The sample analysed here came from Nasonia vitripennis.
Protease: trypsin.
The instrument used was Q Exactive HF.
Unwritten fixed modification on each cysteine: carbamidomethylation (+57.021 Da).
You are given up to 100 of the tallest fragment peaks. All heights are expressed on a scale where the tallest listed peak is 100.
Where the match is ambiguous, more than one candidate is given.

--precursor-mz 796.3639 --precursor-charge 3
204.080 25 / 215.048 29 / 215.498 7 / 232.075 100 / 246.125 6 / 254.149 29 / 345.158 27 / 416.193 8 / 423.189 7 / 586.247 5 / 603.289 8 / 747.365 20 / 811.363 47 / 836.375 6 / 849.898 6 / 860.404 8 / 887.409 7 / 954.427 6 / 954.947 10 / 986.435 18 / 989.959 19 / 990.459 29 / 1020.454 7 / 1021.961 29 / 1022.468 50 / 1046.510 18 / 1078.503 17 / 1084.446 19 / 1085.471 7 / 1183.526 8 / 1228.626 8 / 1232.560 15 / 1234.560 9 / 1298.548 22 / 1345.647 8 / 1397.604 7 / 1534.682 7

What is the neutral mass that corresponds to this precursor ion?
Subtract 1.00728 from the m/z and multiply the result by 3: 2386.070 Da.

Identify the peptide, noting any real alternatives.
ACIAAQTHHVDVSGEPQYM(+15.99)EK
Probability correct: 99%

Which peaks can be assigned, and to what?
204.080 a2 | 232.075 b2 | 345.158 b3 | 416.193 b4 | 423.189 y3 | 586.247 y4 | 747.365 y6-CH4SO | 811.363 y6 | 836.375 y14++ | 986.435 y17++ | 989.959 y18-CH4SO++ | 990.459 b9 | 1020.454 y9-CH4SO | 1021.961 y18++ | 1022.468 y18++ 13C | 1046.510 y19-CH4SO++ | 1078.503 y19++ | 1084.446 y9 | 1183.526 y10 | 1234.560 y11-CH4SO | 1298.548 y11 | 1397.604 y12 | 1534.682 y13

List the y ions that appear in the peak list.
y3, y4, y6, y9, y10, y11, y12, y13, y14, y17, y18 and y19.

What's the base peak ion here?
It is b2 at m/z 232.075: the first 2 residues (AC), charge 1+.

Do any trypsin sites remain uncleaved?
Missed sites: 0.

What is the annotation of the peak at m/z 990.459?
That's b9 at m/z 990.459, in other words the first 9 residues (ACIAAQTHH), charge 1+.